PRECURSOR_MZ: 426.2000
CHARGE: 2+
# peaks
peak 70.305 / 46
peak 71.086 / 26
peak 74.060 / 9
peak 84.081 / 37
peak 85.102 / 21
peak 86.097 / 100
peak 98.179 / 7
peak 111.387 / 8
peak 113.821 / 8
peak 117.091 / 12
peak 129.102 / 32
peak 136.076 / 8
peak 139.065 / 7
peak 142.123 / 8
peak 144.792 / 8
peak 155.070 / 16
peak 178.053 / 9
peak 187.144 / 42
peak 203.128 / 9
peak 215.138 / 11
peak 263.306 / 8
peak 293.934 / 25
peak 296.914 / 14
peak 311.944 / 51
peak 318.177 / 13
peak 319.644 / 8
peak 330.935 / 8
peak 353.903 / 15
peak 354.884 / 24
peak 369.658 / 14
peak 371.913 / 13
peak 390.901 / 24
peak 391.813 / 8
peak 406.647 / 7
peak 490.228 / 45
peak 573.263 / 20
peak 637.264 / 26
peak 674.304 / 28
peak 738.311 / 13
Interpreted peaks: 74.060 -> Imm-T, 84.081 -> Imm-K-NH3, 86.097 -> Imm-L/I, 129.102 -> y1-H2O, 187.144 -> a2, 215.138 -> b2, 318.177 -> y3, 369.658 -> y7^2+, 490.228 -> y5, 573.263 -> y6-CH4SO, 637.264 -> y6, 738.311 -> y7
Leading candidate: LTM(ox)GDGNK
Match confidence: near certain
PTMs: oxidation on M3 | Monoisotopic mass: 850.3855 Da | Error: -0.0 ppm | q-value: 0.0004 | Observed mass: 850.385 Da

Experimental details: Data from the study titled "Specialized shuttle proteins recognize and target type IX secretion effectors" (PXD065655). Species of origin: Flavobacterium johnsoniae. Sample conditions: strain: CJ1827 (streptomycin-resistant derivative of ATCC 17061); material: cell lysate; medium: Casitone Yeast Extract (CYE); extract: anti-GFP co-immunoprecipitation after DSSO cross-linking. For digestion, trypsin was used. Data were collected on Q Exactive Plus. The software merged each recognised isotope cluster into one peak at charge 1.